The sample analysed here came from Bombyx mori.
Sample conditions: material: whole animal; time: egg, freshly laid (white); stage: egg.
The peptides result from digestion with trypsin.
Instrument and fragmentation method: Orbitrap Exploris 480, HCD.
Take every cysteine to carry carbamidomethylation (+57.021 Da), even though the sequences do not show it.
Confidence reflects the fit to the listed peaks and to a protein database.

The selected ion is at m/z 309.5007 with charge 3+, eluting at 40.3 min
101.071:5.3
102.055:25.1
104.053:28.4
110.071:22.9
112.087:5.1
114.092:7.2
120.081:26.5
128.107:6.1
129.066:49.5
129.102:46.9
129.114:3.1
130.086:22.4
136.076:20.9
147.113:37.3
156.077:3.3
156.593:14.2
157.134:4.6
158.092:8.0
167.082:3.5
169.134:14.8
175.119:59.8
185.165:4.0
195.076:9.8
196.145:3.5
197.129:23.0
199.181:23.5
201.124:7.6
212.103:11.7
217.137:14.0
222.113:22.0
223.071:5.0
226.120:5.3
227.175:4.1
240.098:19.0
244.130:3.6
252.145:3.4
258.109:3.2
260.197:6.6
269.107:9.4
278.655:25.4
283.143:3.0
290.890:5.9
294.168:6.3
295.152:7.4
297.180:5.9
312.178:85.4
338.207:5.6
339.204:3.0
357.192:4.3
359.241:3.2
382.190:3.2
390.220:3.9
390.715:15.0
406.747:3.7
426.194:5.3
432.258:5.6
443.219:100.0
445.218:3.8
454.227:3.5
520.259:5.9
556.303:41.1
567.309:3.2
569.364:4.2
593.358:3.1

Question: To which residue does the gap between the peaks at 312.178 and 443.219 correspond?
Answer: The gap equals 131.041 and corresponds to methionine (M), which has a residue mass of 131.040.

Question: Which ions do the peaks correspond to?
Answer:
- y3, 443.219
- y2, 312.178
- y1, 175.119
- y4, 556.303
- M immonium, 104.053
- y4^2+, 278.655
- a1, 102.055
- internal-LL-CO, 199.181
- H immonium, 110.071
- y3^2+, 222.113
- b2-H2O, 240.098
- y6-NH3^2+, 390.715
- y2^2+, 156.593
- internal-MH, 269.107
- y1-NH3, 158.092
- y2-NH3, 295.152
- y2-H2O, 294.168
- Q immonium, 101.071
- y3-NH3, 426.194
- R-NH3 immonium, 112.087
- internal-LL, 227.175
- internal-LMH, 382.190
- b2, 258.109
- R immonium, 129.114

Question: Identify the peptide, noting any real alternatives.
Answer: EQLLMHR
P(correct): 99%

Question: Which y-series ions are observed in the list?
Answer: y1, y2, y3 and y4.